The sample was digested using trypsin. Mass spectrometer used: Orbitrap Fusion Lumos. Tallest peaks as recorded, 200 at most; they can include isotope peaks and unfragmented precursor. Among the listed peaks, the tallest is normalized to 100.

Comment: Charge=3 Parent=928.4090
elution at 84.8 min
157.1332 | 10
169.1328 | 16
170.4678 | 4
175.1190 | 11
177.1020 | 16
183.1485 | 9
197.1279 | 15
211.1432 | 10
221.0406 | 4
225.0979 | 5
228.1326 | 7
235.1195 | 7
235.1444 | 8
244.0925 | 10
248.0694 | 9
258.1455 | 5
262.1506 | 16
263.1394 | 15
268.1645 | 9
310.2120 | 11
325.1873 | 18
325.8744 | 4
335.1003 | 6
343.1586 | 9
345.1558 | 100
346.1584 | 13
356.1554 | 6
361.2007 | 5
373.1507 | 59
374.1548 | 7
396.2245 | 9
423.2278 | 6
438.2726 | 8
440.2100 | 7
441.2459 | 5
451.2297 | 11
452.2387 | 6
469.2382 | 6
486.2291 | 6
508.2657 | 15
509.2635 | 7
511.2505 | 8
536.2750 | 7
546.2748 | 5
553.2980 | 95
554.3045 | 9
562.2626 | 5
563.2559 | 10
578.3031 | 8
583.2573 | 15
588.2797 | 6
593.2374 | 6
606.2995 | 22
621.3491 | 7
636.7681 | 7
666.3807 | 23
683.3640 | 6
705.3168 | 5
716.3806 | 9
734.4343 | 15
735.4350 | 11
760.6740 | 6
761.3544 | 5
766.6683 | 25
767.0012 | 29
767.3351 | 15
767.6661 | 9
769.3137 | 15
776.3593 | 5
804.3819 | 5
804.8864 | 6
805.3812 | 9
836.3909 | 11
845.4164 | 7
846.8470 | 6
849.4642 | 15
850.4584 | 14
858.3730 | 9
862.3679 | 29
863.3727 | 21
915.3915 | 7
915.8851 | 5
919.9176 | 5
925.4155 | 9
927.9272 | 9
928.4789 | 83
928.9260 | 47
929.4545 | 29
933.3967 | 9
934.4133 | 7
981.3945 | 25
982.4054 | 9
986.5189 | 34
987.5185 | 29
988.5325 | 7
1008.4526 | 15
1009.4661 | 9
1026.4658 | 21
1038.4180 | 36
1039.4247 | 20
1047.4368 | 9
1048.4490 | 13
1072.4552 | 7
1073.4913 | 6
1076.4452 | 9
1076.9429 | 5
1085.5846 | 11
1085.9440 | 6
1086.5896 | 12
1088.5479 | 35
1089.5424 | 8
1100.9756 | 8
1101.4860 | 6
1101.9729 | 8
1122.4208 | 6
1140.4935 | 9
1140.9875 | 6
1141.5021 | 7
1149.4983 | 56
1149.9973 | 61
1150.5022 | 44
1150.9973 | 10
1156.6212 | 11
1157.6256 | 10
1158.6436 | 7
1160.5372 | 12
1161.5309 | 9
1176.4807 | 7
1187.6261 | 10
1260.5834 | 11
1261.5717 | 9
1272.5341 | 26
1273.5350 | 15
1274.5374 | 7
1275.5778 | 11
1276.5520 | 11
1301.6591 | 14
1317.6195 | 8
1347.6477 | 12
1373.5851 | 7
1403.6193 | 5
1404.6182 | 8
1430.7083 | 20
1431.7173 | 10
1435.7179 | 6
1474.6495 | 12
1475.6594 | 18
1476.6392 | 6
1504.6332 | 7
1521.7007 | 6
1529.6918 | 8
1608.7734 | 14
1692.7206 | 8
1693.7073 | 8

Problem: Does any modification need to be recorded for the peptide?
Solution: Yes, as follows: cyclisation to pyroglutamate on the N-terminus and carbamidomethylation on C24.

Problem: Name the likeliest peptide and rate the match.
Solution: [Gln->pyro-Glu]-QGGFLPGGGSLHSTMTPHGPDADC[Carbamidomethyl]FEK
Estimated probability: 0.99
Close rivals: -

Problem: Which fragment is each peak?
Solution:
258.15	y2-H2O
268.16	LPG internal
325.19	LPGG internal
345.16	a4
346.16	a4 M+1
356.16	PGGGS internal
373.15	b4
374.15	b4 M+1
423.23	y3
469.24	PGGGSL internal
486.23	b5
546.27	b12²⁺
583.26	y4
636.77	y11²⁺
769.31	y6
804.89	b17²⁺
805.38	b17²⁺ M+1
846.85	y15²⁺
915.39	y16²⁺
915.89	y16²⁺ M+1
981.39	y8
982.41	y8 M+1
1038.42	y9
1039.42	y9 M+1
1072.46	y20²⁺
1100.98	b23²⁺
1101.49	b23²⁺ M+1
1140.49	y22-H2O²⁺
1140.99	y22-H2O²⁺ M+1
1149.50	y22²⁺
1150.00	y22²⁺ M+1
1150.50	y22²⁺ M+2
1151.00	y22²⁺ M+3
1160.54	b13-H2O
1161.53	b13-H2O M+1
1272.53	y11
1273.54	y11 M+1
1274.54	y11 M+2
1373.59	y12
1504.63	y13
1608.77	b17
1692.72	y15
Likely co-fragmented peptide: ITIVENVGSVEGLAYHR (2+), giving y1 175.12, y6 716.38, y10 1088.55, y12 1301.66, y13 1430.71